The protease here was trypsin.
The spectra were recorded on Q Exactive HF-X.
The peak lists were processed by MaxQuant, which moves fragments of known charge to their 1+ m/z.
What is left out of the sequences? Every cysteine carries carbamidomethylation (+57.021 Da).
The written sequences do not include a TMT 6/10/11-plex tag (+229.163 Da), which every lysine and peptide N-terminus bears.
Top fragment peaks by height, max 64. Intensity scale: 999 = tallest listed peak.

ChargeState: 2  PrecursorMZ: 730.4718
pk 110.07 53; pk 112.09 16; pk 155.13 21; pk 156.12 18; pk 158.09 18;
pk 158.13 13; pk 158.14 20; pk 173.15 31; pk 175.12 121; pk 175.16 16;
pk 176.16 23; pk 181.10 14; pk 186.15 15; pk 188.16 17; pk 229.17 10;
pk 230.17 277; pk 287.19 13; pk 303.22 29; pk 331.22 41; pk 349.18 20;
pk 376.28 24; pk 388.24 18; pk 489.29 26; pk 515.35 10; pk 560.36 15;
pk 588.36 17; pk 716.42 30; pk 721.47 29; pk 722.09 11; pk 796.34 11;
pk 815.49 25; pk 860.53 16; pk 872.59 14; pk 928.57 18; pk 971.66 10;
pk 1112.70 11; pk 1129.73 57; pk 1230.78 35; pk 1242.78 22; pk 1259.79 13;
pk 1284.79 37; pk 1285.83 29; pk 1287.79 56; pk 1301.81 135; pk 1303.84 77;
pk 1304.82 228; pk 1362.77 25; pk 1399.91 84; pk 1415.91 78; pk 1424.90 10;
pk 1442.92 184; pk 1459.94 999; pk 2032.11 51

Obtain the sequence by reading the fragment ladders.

Charge 2+ and m/z 730.4718 put the neutral mass of the precursor at 1458.929 Da.

y fragments, read from the C-terminus, starting with one water and one proton (19.018):
y1 175.12: +156.10 = R
y 872.59: +697.47 = residues not identified by this step
y 971.66: +99.07 = V
y 1129.73: +158.07 = possibly A + S, or G + T (order not shown)
Remainder from the last y ion to MH+: 330.21 = T with the terminal +229.16

b ladder from the N-terminus, baseline proton = 1.007:
b1 331.22: +330.21 = T with the terminal +229.16
b2 388.24: +57.02 = G
b3 489.29: +101.05 = T
b4 588.36: +99.07 = V
b5 716.42: +128.06 = Q
b6 815.49: +99.07 = V
b7 928.57: +113.08 = L/I
b8 1285.83: +357.26 = K(+229.16)
Interval from the last b ion to the full peptide (MH+ less H2O): 156.10 = R

The spectrum is assigned to TGTVQVLKR, calculated mass 1458.929 Da. Caveat: nothing in these steps tells L from I.

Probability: 99%
Peak identities: {"y1": 175.12, "y5": 872.59, "y6": 971.66, "y8": 1129.73, "b1": 331.22, "b2": 388.24, "b3": 489.29, "b4": 588.36, "b5": 716.42, "b6": 815.49, "b7": 928.57, "b8": 1285.83, "y1-NH3": 158.09, "y2-NH3": 515.35, "y8-NH3": 1112.70, "a1": 303.22, "a4": 560.36, "precursor-H2O 2+": 721.47, "precursor": 1459.94, "R-NH3 immonium": 112.09, "tag ion": 230.17}